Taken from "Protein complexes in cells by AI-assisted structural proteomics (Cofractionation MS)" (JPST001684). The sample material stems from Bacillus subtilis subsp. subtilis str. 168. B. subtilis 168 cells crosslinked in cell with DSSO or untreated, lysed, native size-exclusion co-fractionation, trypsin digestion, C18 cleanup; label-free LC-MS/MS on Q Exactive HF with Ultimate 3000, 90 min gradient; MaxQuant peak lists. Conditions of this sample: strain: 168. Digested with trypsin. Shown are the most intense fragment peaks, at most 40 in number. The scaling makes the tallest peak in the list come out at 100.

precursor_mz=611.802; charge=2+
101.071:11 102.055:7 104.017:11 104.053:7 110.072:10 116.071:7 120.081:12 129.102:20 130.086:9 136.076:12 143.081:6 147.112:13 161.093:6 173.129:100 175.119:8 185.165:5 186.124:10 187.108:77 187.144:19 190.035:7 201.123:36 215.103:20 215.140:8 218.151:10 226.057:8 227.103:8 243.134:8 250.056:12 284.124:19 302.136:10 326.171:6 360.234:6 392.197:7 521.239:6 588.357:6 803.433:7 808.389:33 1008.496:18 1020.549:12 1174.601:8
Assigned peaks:
- 147.112: y1 +K
- 392.197: y3 +NM
- 521.239: y4 +E
- 808.389: y7 +SSL
- 1008.496: y9 +SI
- 215.103: b2 +DV
- 302.136: b3 +S
- 129.102: y1-H2O
- 130.086: y1-NH3
- 284.124: b3-H2O
- 187.108: a2
- 102.055: immonium E
- 104.053: immonium M
Best hit: DVSISSLENMK 0.99
Modified residues: none | Calculated mass: 1221.5911 Da | Bonds covered: 6 of 10 | Source protein: Transcription termination factor Rho (rho, Q03222) | Location: 3-13 | Taxon: Bacillus subtilis